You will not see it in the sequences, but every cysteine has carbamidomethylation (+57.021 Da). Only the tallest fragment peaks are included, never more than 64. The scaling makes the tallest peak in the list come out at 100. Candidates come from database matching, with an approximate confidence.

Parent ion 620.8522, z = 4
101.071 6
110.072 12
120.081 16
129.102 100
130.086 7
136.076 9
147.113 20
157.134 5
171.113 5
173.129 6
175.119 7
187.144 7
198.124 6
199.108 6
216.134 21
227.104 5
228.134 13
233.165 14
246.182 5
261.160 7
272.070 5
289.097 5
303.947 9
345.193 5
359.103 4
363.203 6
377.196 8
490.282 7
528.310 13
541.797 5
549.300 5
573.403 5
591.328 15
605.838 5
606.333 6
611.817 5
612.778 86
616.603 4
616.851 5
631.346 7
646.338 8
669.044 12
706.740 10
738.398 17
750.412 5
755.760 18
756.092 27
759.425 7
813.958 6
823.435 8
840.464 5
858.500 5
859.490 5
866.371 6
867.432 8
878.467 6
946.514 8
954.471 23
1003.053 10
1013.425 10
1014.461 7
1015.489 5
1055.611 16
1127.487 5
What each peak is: y1-18 (129.102) | y20(3+) isotope (756.092) | b2 (216.134) | y1 (147.113) | y20(3+) (755.760) | y9 (1055.611) | Imm-F (120.081) | y9(2+) (528.310) | Imm-H (110.072) | y18(3+) (669.044) | y18(2+) (1003.053) | y19(3+) (706.740) | y17(2+) (946.514) | y17(3+) (631.346) | y1-17 (130.086) | y14(2+) (813.958) | b3 (363.203) | b2-17 (199.108) | b2-18 (198.124) | Imm-Q (101.071) | p-17(4+) isotope (616.851) | y2 (246.182) | y5 (573.403) | b3-18 (345.193) | p-17(4+) (616.603)
Plausible peptides:
1. SKFILGAHSINKEPEQQILTVK (confidence 90%)
Calculated mass: 2479.3799 Da; Mass error: -0.1 ppm; Explained intensity: 49%; Bond coverage: 9 of 21; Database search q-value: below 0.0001; Species: Mus musculus; Precursor neutral mass: 2479.380 Da; Residues the ladder does not order: S1-K2, G6-H8, S9-E13, P14-Q17, I18-T20
Looks chimeric with: QCSEFTLMAR [z=2] - y1 (175.119) | b2 (289.097) | y3 (377.196) | y4 (490.282) | y5 (591.328) | y6 (738.398) | b7 (866.371) | y8 (954.471)

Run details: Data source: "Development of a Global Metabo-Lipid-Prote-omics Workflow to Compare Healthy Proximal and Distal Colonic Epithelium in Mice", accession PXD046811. Species of origin: Mus musculus. Proximal and distal colonic epithelium of healthy wild-type mice were compared using a combined metabolomics, lipidomics and proteomics workflow. Each colon region was sampled from four mice in three biopsies each. The proteomics data are label-free. Experimental condition: genotype: wild type; health: healthy. The sample was digested using trypsin. MS/MS on Q Exactive HF-X, fragmentation by HCD.